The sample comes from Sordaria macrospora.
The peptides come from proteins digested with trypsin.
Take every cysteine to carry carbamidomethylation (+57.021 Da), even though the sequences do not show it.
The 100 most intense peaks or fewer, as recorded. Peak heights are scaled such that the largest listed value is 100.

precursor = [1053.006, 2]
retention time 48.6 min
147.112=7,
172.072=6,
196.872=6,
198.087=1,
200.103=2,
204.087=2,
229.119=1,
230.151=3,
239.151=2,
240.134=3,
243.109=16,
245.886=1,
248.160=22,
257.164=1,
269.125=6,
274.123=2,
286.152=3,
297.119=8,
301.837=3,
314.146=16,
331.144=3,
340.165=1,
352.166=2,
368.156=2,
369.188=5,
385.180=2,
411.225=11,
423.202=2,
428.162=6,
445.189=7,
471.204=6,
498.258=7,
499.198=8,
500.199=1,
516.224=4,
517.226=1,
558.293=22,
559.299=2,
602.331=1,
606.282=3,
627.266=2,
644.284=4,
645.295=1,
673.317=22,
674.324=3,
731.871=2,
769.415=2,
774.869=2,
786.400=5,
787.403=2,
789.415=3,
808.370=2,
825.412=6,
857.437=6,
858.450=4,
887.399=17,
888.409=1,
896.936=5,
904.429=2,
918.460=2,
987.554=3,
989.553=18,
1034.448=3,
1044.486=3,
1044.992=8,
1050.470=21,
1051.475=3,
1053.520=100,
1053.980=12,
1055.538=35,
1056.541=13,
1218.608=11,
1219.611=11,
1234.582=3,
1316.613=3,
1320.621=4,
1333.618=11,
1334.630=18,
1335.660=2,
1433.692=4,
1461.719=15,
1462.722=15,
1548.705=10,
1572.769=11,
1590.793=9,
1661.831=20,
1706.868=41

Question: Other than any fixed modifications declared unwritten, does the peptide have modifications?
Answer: No reportable modification.

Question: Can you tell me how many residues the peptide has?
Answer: Its length is 19 residues.

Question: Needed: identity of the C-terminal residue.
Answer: Lysine, i.e. K.

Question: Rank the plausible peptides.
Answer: GNAAMAQKDYPTAIDFYTK
Estimated probability: 0.98

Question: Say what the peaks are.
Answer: y9 1055.538, y4 558.293, y2 248.160, y5 673.317, b10 1050.470, y11+i 1334.630, b9 887.399, b3 243.109, b4 314.146, y12+i 1462.722, y12 1461.719, y9+i 1056.541, y3 411.225, y10+i 1219.611, y10 1218.608, y13-NH3 1572.769, y11 1333.618, b6-NH3 499.198, b4-NH3 297.119, int PTAID 498.258, b5 445.189, y1 147.112, b2 172.072, b5-NH3 428.162, y7 857.437, y6 786.400, b6 516.224, b7 644.284, y5+i 674.324, y11-NH3 1316.613, y2-H2O 230.151, b10+i 1051.475, a4 286.152, parent-NH3^2 1044.486, int MAQ 331.144, y4+i 559.299, y6+i 787.403, b7-NH3 627.266, int AQ 200.103, int AAM 274.123, b9+i 888.409, int ID 229.119, b6+i 517.226, b6-NH3+i 500.199

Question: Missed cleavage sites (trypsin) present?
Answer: 1, after K8.